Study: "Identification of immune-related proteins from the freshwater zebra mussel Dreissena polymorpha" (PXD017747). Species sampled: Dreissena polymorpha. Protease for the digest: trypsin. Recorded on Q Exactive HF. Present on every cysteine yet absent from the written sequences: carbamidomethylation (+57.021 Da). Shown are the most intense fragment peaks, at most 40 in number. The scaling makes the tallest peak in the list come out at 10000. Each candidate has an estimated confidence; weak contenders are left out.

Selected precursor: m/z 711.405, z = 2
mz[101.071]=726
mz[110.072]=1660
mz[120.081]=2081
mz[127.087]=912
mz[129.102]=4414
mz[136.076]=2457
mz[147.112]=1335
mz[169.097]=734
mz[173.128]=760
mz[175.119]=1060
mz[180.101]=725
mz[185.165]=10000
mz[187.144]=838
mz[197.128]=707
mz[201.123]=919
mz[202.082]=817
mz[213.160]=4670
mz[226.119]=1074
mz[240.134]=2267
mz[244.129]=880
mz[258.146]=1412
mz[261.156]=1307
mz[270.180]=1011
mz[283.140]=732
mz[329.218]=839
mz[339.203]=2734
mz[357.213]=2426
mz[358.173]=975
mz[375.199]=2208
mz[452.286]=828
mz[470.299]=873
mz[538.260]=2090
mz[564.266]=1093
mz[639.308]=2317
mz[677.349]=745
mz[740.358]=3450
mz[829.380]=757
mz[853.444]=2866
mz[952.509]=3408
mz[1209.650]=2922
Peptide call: LVGSIVLTTYNNK - 0.99
PTMs: none
Monoisotopic mass: 1420.7926 Da
Share of listed intensity explained: 80%
Backbone bonds with an ion: 11 of 12
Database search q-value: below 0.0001
Protein's organism: Dreissena polymorpha
Order not shown by the fragments: L1-V2
Assigned peaks: 147.112 is y1; 261.156 is y2; 375.199 is y3; 538.260 is y4; 639.308 is y5; 740.358 is y6; 853.444 is y7; 952.509 is y8; 1209.650 is y11; 213.160 is b2; 270.180 is b3; 357.213 is b4; 470.299 is b5; 129.102 is y1-H2O; 244.129 is y2-NH3; 358.173 is y3-NH3; 339.203 is b4-H2O; 452.286 is b5-H2O; 185.165 is a2; 329.218 is a4; 173.128 is internal SI-CO; 201.123 is internal SI; 240.134 is internal GSI-H2O; 258.146 is internal GSI; 136.076 is Y immonium